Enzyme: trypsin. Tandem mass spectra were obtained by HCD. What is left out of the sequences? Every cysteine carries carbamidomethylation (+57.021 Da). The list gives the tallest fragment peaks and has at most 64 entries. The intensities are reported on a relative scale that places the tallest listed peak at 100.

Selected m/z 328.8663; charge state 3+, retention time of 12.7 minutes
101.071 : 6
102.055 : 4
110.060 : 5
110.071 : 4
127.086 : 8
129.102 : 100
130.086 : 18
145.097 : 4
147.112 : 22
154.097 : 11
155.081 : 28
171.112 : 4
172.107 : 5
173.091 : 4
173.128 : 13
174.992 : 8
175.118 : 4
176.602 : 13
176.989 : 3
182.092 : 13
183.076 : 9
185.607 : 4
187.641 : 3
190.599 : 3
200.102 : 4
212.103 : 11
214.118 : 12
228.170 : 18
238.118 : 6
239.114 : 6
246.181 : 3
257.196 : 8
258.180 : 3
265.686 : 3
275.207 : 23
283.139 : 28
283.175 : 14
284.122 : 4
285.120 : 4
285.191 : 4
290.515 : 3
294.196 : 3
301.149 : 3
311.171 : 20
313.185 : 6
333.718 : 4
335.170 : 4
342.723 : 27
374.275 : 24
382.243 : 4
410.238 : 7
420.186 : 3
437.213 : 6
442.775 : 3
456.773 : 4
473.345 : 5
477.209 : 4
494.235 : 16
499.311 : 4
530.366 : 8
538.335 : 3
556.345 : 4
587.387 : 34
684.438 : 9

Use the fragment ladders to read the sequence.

With m/z 328.8663 and charge 3+, the precursor has a neutral mass of 983.577 Da.

The y ions, taken from the C-terminus, build up from water plus a proton (19.018):
y1 147.112: +128.094 = K
y2 275.207: +128.095 = K
y3 374.275: +99.068 = V
y4 473.345: +99.070 = V
y5 530.366: +57.021 = G
y6 587.387: +57.021 = G
y7 684.438: +97.051 = P
Delta (MH+ - last y): 300.15 = a gap that this step does not resolve

In the b series, reading runs from the N-terminus and begins at a proton (1.007):
b2 200.102: +199.095 = tentatively A + Q, order unknown
b3 301.149: +101.047 = T

That gives [199.095 Da]TPGGVVKK; these steps do not settle the rest.

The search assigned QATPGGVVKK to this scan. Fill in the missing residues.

The gap of 199.095 is QA, calculated 199.096.
The peptide's calculated mass is 983.576 Da.

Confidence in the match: 99%
Explained peaks: 101.071: a1; 127.086: internal PG-CO; 129.102: y1-H2O; 130.086: y1-NH3; 145.097: internal AT-CO; 147.112: y1; 155.081: internal PG; 172.107: a2; 173.091: internal AT; 182.092: b2-H2O; 183.076: b2-NH3; 187.641: y3++; 200.102: b2; 212.103: internal PGG; 214.118: internal GGV; 228.170: internal VK; 257.196: y2-H2O; 258.180: y2-NH3; 265.686: y5++; 275.207: y2; 283.139: b3-H2O; 284.122: b3-NH3; 294.196: y6++; 301.149: b3; 311.171: internal PGGV; 313.185: internal GGVV; 342.723: y7++; 374.275: y3; 410.238: internal PGGVV; 437.213: b5-H2O; 473.345: y4; 494.235: b6-H2O; 530.366: y5; 538.335: internal PGGVVK; 587.387: y6; 684.438: y7